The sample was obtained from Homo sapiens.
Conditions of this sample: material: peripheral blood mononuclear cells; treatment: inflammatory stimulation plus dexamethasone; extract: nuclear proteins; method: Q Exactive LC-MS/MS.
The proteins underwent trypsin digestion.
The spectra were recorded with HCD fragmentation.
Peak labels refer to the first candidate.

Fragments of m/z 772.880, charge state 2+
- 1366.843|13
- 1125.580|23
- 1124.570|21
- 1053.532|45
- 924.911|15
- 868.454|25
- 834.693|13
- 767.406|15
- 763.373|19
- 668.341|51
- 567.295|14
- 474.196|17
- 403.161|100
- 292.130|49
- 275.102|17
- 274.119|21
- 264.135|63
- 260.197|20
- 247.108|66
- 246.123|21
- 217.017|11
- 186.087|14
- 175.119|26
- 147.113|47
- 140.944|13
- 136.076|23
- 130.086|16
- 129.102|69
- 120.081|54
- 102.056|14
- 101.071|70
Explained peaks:
mz,ion
101.071,a1
120.081,imm. F
129.102,y1-H2O
130.086,y1-NH3
136.076,imm. Y
147.113,y1
186.087,internal GQ
260.197,y2
264.135,a2
274.119,b2-H2O
275.102,b2-NH3
292.130,b2
403.161,b3-NH3
474.196,b4-NH3
567.295,y4
668.341,y5
763.373,parent-H2O++
767.406,y6
868.454,y7
1053.532,y9
1124.570,y10
1125.580,y10 13C
Assignment: QYQAGQTVTC(+57.02)FLK picked at isotope +1
Match confidence: highly likely, 85%
Could also be: QYQ(+0.98)AGQTVTC(+57.02)FLK, less likely, 5%
PTMs: carbamidomethylation on C10; Molecular formula: C68H106N18O21S; Theoretical neutral mass: 1542.7501 Da; Bond coverage: 9 of 12; Protein: Protein RRP5 homolog (PDCD11, Q14690); Species: Homo sapiens; Order not fixed by the main ion series: Q1-Y2, G5-Q6, C10-F11